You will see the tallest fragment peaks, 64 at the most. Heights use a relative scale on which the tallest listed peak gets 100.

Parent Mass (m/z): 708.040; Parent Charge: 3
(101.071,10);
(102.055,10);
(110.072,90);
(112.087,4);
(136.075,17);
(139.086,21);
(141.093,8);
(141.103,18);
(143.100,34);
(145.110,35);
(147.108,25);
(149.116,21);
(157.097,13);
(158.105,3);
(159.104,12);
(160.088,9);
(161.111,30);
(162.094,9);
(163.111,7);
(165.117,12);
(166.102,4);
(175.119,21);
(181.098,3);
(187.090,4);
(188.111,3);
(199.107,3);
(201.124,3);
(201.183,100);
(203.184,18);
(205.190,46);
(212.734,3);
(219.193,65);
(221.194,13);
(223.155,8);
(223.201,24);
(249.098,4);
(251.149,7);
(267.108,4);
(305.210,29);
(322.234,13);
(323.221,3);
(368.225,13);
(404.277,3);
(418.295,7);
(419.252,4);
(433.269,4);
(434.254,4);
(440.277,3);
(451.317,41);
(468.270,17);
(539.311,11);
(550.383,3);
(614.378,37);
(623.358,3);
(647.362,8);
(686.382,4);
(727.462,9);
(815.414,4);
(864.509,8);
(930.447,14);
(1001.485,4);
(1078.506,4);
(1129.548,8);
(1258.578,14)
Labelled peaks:
y1 451.32
y2 614.38
y3 727.46
y4 864.51
b1 468.27
b2 539.31
b3 686.38
b4 815.41
b5 930.45
b6 1001.49
b7 1129.55
b8 1258.58
a1 440.28
imm Q 101.07
imm E 102.06
imm H 110.07
imm Y 136.08
cleaved tag 305.21
Sequence: [iTRAQ8plex]-YAFEDAQEHIYK[iTRAQ8plex]
Confidence: 99%
Other candidates: n/a
Cleavages seen: 11 of 11; Precursor neutral mass: 2121.098 Da; Order not shown by the fragments: none

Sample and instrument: The sample was taken from Acanthochromis polyacanthus. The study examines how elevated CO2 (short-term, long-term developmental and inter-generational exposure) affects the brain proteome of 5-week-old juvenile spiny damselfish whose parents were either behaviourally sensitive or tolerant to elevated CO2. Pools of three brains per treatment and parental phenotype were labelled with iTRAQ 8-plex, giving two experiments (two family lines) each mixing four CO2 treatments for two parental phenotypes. Conditions of this sample: material: whole brain; time: juvenile, 5 weeks old; extract: protein, tryptic peptides, SCX fractionated; mixed channels: control and elevated CO2 (short-term, long-term, inter-generational) for sensitive and tolerant parental phenotypes. Proteins were subjected to digestion with trypsin. Mass spectrometer: Q Exactive HF.